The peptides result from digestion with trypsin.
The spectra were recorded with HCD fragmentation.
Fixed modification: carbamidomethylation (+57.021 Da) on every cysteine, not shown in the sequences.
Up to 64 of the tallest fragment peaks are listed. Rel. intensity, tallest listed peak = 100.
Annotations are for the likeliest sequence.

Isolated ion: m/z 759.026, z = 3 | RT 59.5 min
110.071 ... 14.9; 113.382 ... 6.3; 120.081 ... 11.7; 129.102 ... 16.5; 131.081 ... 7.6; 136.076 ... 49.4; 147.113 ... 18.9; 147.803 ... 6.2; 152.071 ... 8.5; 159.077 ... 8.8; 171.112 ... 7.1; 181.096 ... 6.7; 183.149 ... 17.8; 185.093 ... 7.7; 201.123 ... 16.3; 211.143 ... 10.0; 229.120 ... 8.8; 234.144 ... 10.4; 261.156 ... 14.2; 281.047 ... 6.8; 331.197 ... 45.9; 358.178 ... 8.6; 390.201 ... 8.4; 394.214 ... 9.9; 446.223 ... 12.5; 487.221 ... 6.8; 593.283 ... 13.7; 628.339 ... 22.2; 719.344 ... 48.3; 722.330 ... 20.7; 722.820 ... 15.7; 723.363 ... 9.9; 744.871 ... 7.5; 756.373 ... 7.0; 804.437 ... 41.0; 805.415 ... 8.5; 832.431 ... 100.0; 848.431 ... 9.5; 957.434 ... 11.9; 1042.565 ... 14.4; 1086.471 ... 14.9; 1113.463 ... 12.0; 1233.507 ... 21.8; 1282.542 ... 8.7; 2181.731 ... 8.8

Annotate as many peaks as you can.
147.113 y1 +K
234.144 y2 +S
331.197 y3 +P
446.223 y4 +D
593.283 y5 +F
957.434 y8 +SNY
1086.471 y9 +E
1233.507 y10 +M[Oxidation]
722.330 y12^2 +PI
719.344 b6
832.431 b7 +L
1042.565 b9 +PI
129.102 y1-18
804.437 a7
171.112 int(GL)
183.149 int(LP-28)
185.093 int(PS)
201.123 int(EV-28)
211.143 int(LP)
229.120 int(EV)
358.178 int(PIM[Oxidation])
487.221 int(PIM[Oxidation]E)
120.081 imm(F)
136.076 imm(Y)

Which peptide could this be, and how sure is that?
- YREVNGLPIM[Oxidation]ESNYFDPSK	0.99

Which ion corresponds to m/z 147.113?
m/z 147.113 corresponds to y1, i.e. the last residue (K), charge 1+.

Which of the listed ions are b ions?
b6, b7 and b9.

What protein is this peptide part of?
NADH dehydrogenase [ubiquinone] 1 beta subcomplex subunit 11, mitochondrial (Ndufb11, O09111, Mus musculus), residues 126 to 144.